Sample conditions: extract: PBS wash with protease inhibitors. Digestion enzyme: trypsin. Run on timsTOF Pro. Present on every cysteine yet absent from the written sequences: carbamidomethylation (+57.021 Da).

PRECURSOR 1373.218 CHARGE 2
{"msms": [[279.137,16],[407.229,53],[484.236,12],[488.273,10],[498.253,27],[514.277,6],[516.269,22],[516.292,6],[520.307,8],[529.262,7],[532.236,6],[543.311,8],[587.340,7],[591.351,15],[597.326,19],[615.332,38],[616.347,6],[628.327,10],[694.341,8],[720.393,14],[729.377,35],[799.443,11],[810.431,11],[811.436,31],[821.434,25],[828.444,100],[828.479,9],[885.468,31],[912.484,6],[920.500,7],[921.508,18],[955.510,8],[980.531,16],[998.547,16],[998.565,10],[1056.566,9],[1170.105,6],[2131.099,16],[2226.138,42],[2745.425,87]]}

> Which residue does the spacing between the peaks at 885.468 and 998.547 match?
The residue mass of leucine or isoleucine (L/I) is 113.084, which matches the gap of 113.079.

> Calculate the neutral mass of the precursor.
Neutral mass: 2744.421 Da; formula: (m/z − 1.00728) × 2.

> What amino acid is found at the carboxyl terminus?
Y (tyrosine).

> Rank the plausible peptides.
SITDVVNVGIGGSDLGPLMVTEALKPY - near certain, 99%

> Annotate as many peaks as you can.
279.137 y2, 407.229 y3, 488.273 a5, 498.253 b5-H2O, 516.269 b5, 520.307 y4, 587.340 a6, 591.351 y5, 597.326 b6-H2O, 615.332 b6, 720.393 y6, 729.377 b7, 810.431 b8-H2O, 821.434 y7, 828.444 b8, 885.468 b9, 920.500 y8, 980.531 b10-H2O, 998.547 b10, 2131.099 y21, 2226.138 b23, 2745.425 parent

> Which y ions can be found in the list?
y2, y3, y4, y5, y6, y7, y8 and y21.

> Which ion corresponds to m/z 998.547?
The signal at m/z 998.547 corresponds to b10, namely the first 10 residues (SITDVVNVGI), charge 1+.

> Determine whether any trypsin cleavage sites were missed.
Missed cleavages: none.

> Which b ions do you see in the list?
b5, b6, b7, b8, b9, b10 and b23.